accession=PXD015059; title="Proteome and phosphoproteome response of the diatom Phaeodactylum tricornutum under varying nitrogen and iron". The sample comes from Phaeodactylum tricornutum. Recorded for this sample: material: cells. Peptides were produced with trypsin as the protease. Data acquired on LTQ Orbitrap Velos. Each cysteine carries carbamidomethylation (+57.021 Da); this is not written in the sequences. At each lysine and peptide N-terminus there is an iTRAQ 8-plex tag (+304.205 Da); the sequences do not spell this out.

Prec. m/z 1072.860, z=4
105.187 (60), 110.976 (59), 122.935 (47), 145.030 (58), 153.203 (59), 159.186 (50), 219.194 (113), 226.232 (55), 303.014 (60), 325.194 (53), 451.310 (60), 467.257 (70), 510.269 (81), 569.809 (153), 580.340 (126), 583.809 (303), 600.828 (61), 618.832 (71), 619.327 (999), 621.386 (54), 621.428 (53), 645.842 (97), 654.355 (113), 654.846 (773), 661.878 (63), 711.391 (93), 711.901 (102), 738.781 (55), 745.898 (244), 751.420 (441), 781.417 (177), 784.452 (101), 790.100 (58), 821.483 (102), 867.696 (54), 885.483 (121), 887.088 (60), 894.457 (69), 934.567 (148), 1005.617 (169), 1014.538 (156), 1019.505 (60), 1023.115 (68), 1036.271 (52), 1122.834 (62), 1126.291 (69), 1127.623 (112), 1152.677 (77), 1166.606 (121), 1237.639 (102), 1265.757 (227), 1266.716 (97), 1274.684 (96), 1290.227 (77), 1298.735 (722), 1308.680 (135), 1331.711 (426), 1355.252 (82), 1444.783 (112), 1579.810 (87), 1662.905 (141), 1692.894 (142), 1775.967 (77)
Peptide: FADIPNGFAALSAIPQAGLIQIIAFIGFLETSVM[Oxidation]K [good, 90%]
Elemental formula: C187[13C]14H319N45[15N]2O53S
Calculated monoisotopic mass: 4287.3842 Da
Explained intensity: 39%
Protein match: Fucoxanthin-chlorophyll a-c binding protein B, chloroplastic (FCPB, Q08585)
Position in protein: 101-135
Organism: Phaeodactylum tricornutum
Measured neutral mass: 4287.411 Da
Stretches of unproven order: F1-I4, P5-F8, L11-A13, P15-I22, A24-F25, S32-M34
Ions assigned:
- y1, 451.310
- PQAGL internal, 467.257
- y2-H2O, 580.340
- b4, 751.420
- y4, 784.452
- y5, 885.483
- y6, 1014.538
- y7, 1127.623
- b8, 1166.606
- b9, 1237.639
- y8, 1274.684
- y21-NH3++, 1290.227
- y21++, 1298.735
- b10, 1308.680
- y9, 1331.711
- y22++, 1355.252
- y10, 1444.783
- b13, 1579.810
- y12, 1662.905
- b14, 1692.894
- y13, 1775.967